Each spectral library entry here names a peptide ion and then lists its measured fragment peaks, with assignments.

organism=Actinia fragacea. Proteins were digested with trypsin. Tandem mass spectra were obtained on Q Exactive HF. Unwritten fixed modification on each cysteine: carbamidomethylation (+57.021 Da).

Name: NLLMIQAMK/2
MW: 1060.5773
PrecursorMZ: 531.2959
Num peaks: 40
104.053 8 imm M
110.071 9
120.081 61
129.102 29 y(1)-18
130.086 13 y(1)-17
136.075 23
141.102 7
147.112 23 y(1)
155.117 14
173.128 10
175.118 11
176.107 19
183.112 22
199.180 7
200.139 100 a(2)
201.123 8
210.209 24
212.102 14
217.136 11 internal LM-28
219.148 23
221.128 15
228.134 29 b(2)
245.131 12 internal LM
247.143 8
260.196 10
278.153 7 y(2)
341.217 18 b(3)
349.189 11 y(3)
373.189 7 internal MIQ
406.737 13
444.227 11 internal MIQA
477.246 16 y(4)
488.288 22
590.328 18 y(5)
679.375 8
721.371 38 y(6)
812.463 15
816.475 15
834.455 45 y(7)
957.518 7
ID confidence: 0.99

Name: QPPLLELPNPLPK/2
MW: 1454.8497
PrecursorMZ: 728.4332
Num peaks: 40
101.071 22 a(1)
102.055 76 imm E
114.055 49
120.081 31
129.102 35 y(1)-18
133.043 23
136.075 50
147.112 35 y(1)
159.091 64
183.149 86 internal PL-28
201.122 19
208.107 93 b(2)-18
209.091 44 b(2)-17
211.143 41 internal PL
243.097 51
244.165 100 y(2)
260.196 37
306.144 42 b(3)-17
391.232 41
419.227 41 b(4)-17
422.238 32 internal LPNP
454.300 31 y(4)
524.306 41
532.310 20 b(5)-17
661.357 27 b(6)-17
665.396 67 y(6)
710.403 31
719.425 23 precursor-18^2
778.477 40 y(7)
825.433 53
907.518 61 y(8)
919.396 24
984.544 40 b(9)-18
1011.506 51
1020.606 42 y(9)
1126.537 27
1166.682 19
1194.678 25 b(11)-18
1213.574 27
1230.747 83 y(11)
ID confidence: 0.99

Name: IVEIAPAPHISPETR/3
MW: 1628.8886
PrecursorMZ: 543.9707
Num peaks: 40
102.055 6 imm E
120.081 7
129.102 11
136.075 13
141.102 10 internal AP-28
147.112 8
169.097 13 internal AP
175.119 7 y(1)
185.164 86 a(2)
197.128 7
201.123 100 internal IS
213.159 40 b(2)
215.138 21 internal EI-28
229.118 58
235.118 23 internal PH
240.133 6 internal APA
243.133 13 internal EI
276.166 27 y(2)
300.155 9
342.201 16 b(3)
420.221 23 y(7)^2
468.747 69 y(8)^2
475.285 7
502.261 10 y(4)
504.264 7 y(9)^2
552.791 41 y(10)^2
588.310 27 y(11)^2
589.291 38 y(5)
603.349 13
700.367 7 y(13)-18^2
702.368 26
709.373 9 y(13)^2
709.874 10 y(13)^2 iso1
789.444 38
839.434 10 y(7)
860.482 46
936.486 38 y(8)
1007.523 10 y(9)
1104.576 30 y(10)
1175.611 6 y(11)
ID confidence: 0.99

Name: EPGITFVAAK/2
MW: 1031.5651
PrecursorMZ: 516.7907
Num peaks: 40
102.055 7 a(1)
110.071 14
120.080 22 imm F
129.102 24 y(1)-18
130.065 6
130.086 11 y(1)-17
133.042 8
136.075 18
143.117 100 internal GI-28
147.112 24 y(1)
157.133 6
159.091 8
171.112 9 internal GI
175.118 6
181.096 15
185.128 8
187.107 15
199.107 6 a(2)
200.138 8 y(2)-18
201.122 9 y(2)-17
209.091 34 b(2)-18
210.790 6
210.802 10
215.138 10 internal IT
218.149 12 y(2)
249.123 6 internal TF
254.149 6
272.159 7 y(3)-17
288.202 7
289.185 24 y(3)
348.190 9 internal TFV
351.201 23
379.196 6 b(4)-18
388.253 15 y(4)
419.228 8 internal GITF
462.232 5
480.245 5 b(5)-18
535.321 19 y(5)
636.368 66 y(6)
806.474 19 y(8)
ID confidence: 0.99

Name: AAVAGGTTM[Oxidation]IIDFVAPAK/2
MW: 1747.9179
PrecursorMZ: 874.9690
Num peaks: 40
120.081 10 imm F
129.102 11 y(1)-18
143.081 16 b(2)
147.112 12 y(1)
197.127 24
210.743 22
218.149 10 y(2)
242.148 73 b(3)
271.139 20
285.191 9 a(4)
294.181 15
313.185 14 b(4)
315.201 100 y(3)
367.195 9
386.238 69 y(4)
407.262 11
435.258 12
438.234 11
475.223 14
632.373 20 y(6)
634.349 14
747.397 23 y(7)
756.362 10
857.435 10
860.481 26 y(8)
865.942 53
973.564 22 y(9)
985.424 19
1056.606 13 y(10)-64
1098.517 11
1120.598 12 y(10)
1121.603 12 y(10) iso1
1157.644 10 y(11)-64
1169.542 19
1221.644 19 y(11)
1280.575 12
1372.738 25 y(14)-64
1436.729 30 y(14)
1444.780 14
1507.765 15 y(15)
ID confidence: 0.99

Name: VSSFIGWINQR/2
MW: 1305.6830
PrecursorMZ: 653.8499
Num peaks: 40
120.081 14 imm F
129.102 4
130.065 5
136.075 10
147.112 3
159.076 6
159.091 5 imm W
159.112 8 a(2)
169.097 4 b(2)-18
175.118 8 y(1)
187.107 10 b(2)
204.134 5
207.112 7 internal SF-28
233.164 6 internal FI-28
235.107 7 internal SF
238.118 4
256.129 17 b(3)-18
260.138 5
261.159 3 internal FI
274.139 5 b(3)
288.133 3
304.128 11 internal SSF-18
322.139 8 internal SSF
357.191 3 internal IGW
375.201 7
393.212 6 a(4)
403.197 8 b(4)-18
417.218 12 y(3)
421.207 3 b(4)
435.222 4 internal SSFI
530.303 16 y(4)
716.380 20 y(5)
725.304 3
773.402 100 y(6)
886.485 36 y(7)
955.456 5
1019.455 4
1033.554 9 y(8)
1120.586 14 y(9)
1207.618 8 y(10)
ID confidence: 0.99